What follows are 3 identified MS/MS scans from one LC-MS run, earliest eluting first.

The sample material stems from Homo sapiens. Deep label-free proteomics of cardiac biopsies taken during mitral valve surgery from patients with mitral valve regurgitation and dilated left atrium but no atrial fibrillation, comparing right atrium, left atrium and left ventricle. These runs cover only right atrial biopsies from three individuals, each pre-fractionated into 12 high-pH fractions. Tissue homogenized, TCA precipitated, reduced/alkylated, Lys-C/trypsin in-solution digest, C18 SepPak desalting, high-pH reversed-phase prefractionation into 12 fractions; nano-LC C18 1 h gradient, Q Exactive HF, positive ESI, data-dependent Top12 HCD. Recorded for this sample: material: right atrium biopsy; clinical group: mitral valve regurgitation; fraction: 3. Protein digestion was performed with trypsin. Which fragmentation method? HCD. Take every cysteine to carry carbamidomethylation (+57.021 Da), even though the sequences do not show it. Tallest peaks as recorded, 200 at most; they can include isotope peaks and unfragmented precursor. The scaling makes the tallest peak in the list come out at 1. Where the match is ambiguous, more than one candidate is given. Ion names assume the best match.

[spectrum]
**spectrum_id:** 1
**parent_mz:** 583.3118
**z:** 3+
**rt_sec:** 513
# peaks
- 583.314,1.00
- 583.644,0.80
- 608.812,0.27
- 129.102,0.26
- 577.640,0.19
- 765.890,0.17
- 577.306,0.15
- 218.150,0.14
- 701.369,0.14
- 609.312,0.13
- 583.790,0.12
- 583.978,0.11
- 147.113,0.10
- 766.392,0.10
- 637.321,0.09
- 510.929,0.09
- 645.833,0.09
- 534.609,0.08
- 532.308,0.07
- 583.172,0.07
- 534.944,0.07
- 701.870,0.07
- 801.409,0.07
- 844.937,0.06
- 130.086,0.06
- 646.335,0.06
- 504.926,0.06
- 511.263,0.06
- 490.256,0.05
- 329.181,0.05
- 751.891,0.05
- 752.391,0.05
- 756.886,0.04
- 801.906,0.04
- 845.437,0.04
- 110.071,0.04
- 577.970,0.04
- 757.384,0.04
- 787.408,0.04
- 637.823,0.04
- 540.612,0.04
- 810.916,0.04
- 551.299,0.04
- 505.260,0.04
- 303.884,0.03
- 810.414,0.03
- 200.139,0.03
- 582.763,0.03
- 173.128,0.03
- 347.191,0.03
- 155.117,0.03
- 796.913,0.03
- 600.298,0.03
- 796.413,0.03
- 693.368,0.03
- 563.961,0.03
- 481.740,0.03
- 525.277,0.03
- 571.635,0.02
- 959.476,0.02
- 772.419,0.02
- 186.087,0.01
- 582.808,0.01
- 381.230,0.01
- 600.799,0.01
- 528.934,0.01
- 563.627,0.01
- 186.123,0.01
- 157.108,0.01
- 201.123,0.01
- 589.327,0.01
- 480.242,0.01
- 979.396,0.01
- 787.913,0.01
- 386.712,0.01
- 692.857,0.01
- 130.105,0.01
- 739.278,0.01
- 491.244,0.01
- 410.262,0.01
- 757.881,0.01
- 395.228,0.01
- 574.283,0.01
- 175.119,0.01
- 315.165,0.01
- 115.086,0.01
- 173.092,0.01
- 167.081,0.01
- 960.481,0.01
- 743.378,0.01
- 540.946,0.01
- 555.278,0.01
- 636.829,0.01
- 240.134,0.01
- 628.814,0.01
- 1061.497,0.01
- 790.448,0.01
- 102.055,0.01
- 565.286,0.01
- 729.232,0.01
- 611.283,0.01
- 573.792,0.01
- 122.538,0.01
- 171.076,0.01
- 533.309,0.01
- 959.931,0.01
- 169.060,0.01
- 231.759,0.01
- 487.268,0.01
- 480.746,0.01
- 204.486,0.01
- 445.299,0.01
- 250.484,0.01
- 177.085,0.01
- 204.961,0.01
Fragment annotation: 147.113 -> y1 +K | 218.150 -> y2 +A | 347.191 -> y3 +E | 532.308 -> y5 +GK | 959.476 -> y9 | 480.242 -> y9++ | 796.413 -> y15++ | 410.262 -> b3 +RPR | 395.228 -> b7++ | 487.268 -> b9++ +PS | 551.299 -> b10++ +Q | 608.812 -> b11++ +D | 637.321 -> b12++ +G | 701.369 -> b13++ +K | 765.890 -> b14++ +E | 801.409 -> b15++ +A | 129.102 -> y1-H2O | 130.086 -> y1-NH3 | 200.139 -> y2-H2O | 201.123 -> y2-NH3 | 329.181 -> y3-H2O | 315.165 -> y6-H2O++ | 787.408 -> y15-H2O++ | 772.419 -> b7-NH3 | 386.712 -> b7-NH3++ | 600.298 -> b11-NH3++ | 628.814 -> b12-NH3++ | 692.857 -> b13-NH3++ | 756.886 -> b14-H2O++ | 577.306 -> parent-H2O+++ | 577.640 -> parent-NH3+++ | 583.314 -> parent+++ | 186.087 -> internal NA | 186.123 -> internal GK | 102.055 -> imm E | 130.105 -> y1-H2O isotope | 480.746 -> y9++ isotope | 533.309 -> y5 isotope | 577.970 -> parent-NH3+++ isotope | 583.644 -> parent+++ isotope | 583.978 -> parent+++ 2nd isotope | 600.799 -> b11-NH3++ isotope | 609.312 -> b11++ isotope | 637.823 -> b12++ isotope | 701.870 -> b13++ isotope | 757.384 -> b14-H2O++ isotope | 757.881 -> b14-H2O++ 2nd isotope | 766.392 -> b14++ isotope | 787.913 -> y15-H2O++ isotope | 796.913 -> y15++ isotope | 801.906 -> b15++ isotope | 960.481 -> y9 isotope
Top candidate: RPRPPNAPSQDGKEAK, probability 0.99

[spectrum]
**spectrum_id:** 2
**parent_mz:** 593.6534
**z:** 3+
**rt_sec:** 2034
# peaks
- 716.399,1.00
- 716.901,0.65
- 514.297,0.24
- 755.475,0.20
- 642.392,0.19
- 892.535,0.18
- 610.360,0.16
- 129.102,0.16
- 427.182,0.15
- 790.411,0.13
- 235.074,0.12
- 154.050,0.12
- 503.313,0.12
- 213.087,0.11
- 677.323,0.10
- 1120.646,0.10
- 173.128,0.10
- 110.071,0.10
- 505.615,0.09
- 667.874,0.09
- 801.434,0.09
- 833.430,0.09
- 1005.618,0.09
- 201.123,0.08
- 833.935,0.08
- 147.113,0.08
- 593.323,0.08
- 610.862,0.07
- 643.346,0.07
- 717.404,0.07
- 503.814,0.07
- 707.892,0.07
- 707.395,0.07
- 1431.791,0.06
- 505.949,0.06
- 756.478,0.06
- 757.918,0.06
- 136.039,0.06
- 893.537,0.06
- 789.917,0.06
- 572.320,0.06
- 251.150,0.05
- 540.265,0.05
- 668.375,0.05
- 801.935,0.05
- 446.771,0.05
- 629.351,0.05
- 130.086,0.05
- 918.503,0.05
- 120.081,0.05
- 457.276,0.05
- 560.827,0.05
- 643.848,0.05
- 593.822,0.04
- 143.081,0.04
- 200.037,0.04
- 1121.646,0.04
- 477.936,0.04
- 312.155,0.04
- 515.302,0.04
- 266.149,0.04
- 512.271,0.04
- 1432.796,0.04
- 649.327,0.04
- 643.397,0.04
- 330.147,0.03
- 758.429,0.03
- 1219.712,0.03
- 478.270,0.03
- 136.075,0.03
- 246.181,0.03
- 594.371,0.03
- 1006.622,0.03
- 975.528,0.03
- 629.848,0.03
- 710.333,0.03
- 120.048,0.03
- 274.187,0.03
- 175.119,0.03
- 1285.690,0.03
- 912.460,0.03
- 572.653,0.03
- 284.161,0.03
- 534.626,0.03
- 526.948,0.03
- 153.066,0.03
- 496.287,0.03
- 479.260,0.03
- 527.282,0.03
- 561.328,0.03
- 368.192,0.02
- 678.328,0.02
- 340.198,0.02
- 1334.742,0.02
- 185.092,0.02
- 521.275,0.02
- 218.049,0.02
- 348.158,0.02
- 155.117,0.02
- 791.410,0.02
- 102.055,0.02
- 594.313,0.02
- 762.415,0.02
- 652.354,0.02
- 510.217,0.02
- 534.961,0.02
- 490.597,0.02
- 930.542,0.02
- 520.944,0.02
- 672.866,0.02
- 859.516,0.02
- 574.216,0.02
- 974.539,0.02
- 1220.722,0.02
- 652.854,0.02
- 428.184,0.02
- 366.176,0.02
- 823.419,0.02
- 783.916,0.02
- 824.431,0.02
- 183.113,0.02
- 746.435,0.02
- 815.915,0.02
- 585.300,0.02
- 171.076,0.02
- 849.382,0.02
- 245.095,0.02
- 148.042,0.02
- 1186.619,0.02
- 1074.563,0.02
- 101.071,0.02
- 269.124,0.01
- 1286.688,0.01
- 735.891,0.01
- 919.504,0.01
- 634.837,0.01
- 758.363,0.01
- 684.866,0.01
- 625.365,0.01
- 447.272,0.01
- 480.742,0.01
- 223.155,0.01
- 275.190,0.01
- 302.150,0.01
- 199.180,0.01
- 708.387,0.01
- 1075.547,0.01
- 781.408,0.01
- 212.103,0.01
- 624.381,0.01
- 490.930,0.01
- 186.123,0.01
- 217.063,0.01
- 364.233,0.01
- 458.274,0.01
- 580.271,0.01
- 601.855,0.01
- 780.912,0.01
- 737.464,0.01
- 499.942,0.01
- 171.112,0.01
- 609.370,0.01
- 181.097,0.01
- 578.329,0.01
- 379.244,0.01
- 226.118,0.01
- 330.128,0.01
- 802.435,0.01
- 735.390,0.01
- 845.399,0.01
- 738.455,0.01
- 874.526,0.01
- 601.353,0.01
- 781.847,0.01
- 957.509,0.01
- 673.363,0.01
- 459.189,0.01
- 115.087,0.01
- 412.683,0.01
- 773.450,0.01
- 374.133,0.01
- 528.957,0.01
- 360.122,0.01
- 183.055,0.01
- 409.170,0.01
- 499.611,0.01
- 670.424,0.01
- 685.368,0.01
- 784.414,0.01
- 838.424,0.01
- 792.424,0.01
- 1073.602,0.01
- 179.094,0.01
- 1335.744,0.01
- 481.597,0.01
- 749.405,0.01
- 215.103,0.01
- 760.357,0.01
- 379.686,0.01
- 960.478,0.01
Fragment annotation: 147.113 -> y1 +K | 246.181 -> y2 +V | 457.276 -> y4 +PN | 514.297 -> y5 +G | 642.392 -> y6 +K | 755.475 -> y7 +L | 892.535 -> y8 +H | 446.771 -> y8++ | 1005.618 -> y9 +L | 503.313 -> y9++ | 1120.646 -> y10 +D | 560.827 -> y10++ | 1219.712 -> y11 +V | 610.360 -> y11++ | 1334.742 -> y12 +D | 667.874 -> y12++ | 1431.791 -> y13 +P | 716.399 -> y13++ | 477.936 -> y13+++ | 789.917 -> y14++ +M(ox) | 526.948 -> y14+++ | 833.430 -> y15++ +S | 201.123 -> b2 +IS | 348.158 -> b3 +M(ox) | 129.102 -> y1-H2O | 130.086 -> y1-NH3 | 625.365 -> y6-NH3 | 738.455 -> y7-NH3 | 601.353 -> y11-H2O++ | 707.395 -> y13-H2O++ | 707.892 -> y13-NH3++ | 757.918 -> y14-CH4SO++ | 780.912 -> y14-H2O++ | 781.408 -> y14-NH3++ | 801.434 -> y15-CH4SO++ | 183.113 -> b2-H2O | 284.161 -> b3-CH4SO | 330.147 -> b3-H2O | 710.333 -> b7-CH4SO | 823.419 -> b8-CH4SO | 960.478 -> b9-CH4SO | 173.128 -> a2 | 572.320 -> parent-CH4SO+++ | 185.092 -> internal PD-CO | 186.123 -> internal KG | 212.103 -> internal PN | 213.087 -> internal PD | 215.103 -> internal DV | 217.063 -> internal SM(ox)-H2O | 223.155 -> internal LH-CO | 235.074 -> internal SM(ox) | 245.095 -> internal M(ox)P | 251.150 -> internal LH | 269.124 -> internal GPN | 312.155 -> internal PDV | 330.128 -> internal DVD | 360.122 -> internal M(ox)PD | 364.233 -> internal LHL | 366.176 -> internal DLH | 368.192 -> internal GPNV | 379.244 -> internal HLK | 427.182 -> internal PDVD | 459.189 -> internal M(ox)PDV | 479.260 -> internal DLHL | 540.265 -> internal PDVDL | 677.323 -> internal PDVDLH | 110.071 -> imm H | 428.184 -> internal PDVD isotope | 447.272 -> y8++ isotope | 478.270 -> y13+++ isotope | 503.814 -> y9++ isotope | 515.302 -> y5 isotope | 527.282 -> y14+++ isotope | 561.328 -> y10++ isotope | 572.653 -> parent-CH4SO+++ isotope | 601.855 -> y11-H2O++ isotope | 610.862 -> y11++ isotope | 643.397 -> y6 isotope | 668.375 -> y12++ isotope | 678.328 -> internal PDVDLH isotope | 716.901 -> y13++ isotope | 717.404 -> y13++ 2nd isotope | 756.478 -> y7 isotope | 801.935 -> y15-CH4SO++ isotope | 802.435 -> y15-CH4SO++ 2nd isotope | 833.935 -> y15++ isotope | 893.537 -> y8 isotope | 1006.622 -> y9 isotope | 1121.646 -> y10 isotope | 1220.722 -> y11 isotope | 1335.744 -> y12 isotope | 1432.796 -> y13 isotope
Top candidate: ISM(ox)PDVDLHLKGPNVK, probability 0.99

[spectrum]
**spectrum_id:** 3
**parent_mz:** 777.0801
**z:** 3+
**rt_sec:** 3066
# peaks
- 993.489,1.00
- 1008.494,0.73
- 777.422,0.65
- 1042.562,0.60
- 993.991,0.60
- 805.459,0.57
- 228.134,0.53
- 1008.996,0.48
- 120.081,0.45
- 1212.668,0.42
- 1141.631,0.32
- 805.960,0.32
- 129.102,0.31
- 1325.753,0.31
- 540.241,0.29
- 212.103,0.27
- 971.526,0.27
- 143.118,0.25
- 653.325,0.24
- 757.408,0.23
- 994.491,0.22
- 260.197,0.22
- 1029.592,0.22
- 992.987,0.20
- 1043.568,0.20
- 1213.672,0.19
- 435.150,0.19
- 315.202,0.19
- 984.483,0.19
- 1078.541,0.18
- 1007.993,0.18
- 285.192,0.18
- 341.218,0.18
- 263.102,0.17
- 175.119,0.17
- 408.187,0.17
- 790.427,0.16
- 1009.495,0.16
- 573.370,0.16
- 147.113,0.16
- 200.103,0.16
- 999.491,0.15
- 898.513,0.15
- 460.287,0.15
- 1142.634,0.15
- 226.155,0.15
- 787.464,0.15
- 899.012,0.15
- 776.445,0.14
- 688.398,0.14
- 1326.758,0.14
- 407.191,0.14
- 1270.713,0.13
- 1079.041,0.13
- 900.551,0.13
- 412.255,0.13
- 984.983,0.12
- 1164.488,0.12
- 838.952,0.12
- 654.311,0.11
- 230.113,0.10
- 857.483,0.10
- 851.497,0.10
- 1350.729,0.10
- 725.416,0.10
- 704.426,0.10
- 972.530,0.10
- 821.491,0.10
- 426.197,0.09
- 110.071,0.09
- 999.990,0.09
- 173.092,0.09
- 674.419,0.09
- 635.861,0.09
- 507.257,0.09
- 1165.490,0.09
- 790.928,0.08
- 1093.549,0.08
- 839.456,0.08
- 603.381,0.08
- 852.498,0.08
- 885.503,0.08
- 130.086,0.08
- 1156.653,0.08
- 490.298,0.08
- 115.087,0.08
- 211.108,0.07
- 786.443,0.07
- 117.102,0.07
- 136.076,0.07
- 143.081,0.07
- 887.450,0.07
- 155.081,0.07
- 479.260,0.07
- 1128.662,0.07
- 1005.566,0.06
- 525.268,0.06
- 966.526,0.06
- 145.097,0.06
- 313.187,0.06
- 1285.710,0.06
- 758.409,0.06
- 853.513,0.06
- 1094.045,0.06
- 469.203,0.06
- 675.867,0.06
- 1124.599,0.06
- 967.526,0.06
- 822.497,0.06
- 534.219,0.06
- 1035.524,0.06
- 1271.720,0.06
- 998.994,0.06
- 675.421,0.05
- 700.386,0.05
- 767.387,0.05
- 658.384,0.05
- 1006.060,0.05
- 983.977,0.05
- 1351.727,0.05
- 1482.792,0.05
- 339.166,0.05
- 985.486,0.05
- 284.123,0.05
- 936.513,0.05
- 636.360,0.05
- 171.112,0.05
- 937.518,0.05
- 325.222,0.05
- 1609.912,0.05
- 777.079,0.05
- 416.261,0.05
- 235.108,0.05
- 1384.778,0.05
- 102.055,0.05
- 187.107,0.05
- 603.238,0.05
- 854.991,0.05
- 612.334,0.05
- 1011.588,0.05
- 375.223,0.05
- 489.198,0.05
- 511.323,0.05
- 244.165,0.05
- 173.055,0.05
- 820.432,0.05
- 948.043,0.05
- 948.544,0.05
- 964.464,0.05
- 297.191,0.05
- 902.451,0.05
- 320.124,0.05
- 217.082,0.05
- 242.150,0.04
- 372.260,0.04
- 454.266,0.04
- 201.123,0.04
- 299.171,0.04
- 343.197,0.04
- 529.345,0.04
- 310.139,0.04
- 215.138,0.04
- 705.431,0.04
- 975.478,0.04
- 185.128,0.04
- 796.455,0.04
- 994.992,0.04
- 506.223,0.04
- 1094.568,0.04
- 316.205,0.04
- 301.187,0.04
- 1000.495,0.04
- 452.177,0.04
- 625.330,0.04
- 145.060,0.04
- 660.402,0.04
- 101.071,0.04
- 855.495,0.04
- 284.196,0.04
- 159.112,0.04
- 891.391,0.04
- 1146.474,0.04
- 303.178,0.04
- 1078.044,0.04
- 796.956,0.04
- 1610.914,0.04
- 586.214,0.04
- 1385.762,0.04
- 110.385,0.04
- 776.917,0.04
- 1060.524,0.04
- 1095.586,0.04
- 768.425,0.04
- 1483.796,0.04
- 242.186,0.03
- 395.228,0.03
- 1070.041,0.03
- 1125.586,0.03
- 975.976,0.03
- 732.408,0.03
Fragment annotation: 147.113 -> y1 +K | 260.197 -> y2 +L | 375.223 -> y3 +D | 700.386 -> y6 +PEV | 757.408 -> y7 +G | 885.503 -> y8 +K | 1156.653 -> y11 +GTL | 1384.778 -> y13 +VE | 1609.912 -> y15 +PK | 805.459 -> y15++ | 854.991 -> y16++ +V | 898.513 -> y17++ +S | 948.043 -> y18++ +V | 1005.566 -> y19++ +D | 173.055 -> b2 +GD | 320.124 -> b3 +F | 435.150 -> b4 +D | 534.219 -> b5 +V | 1035.524 -> b20++ | 129.102 -> y1-H2O | 130.086 -> y1-NH3 | 242.186 -> y2-H2O | 796.455 -> y15-H2O++ | 603.238 -> b6-H2O | 145.060 -> a2 | 506.223 -> a5 | 777.079 -> parent+++ | 102.055 -> imm E | 120.081 -> imm F | 758.409 -> y7 isotope | 796.956 -> y15-H2O++ isotope | 805.960 -> y15++ isotope | 855.495 -> y16++ isotope | 899.012 -> y17++ isotope | 948.544 -> y18++ isotope | 1006.060 -> y19++ isotope | 1610.914 -> y15 isotope
Top candidate: GDFDVSVPKVEGTLKGPEVDLK, probability 0.99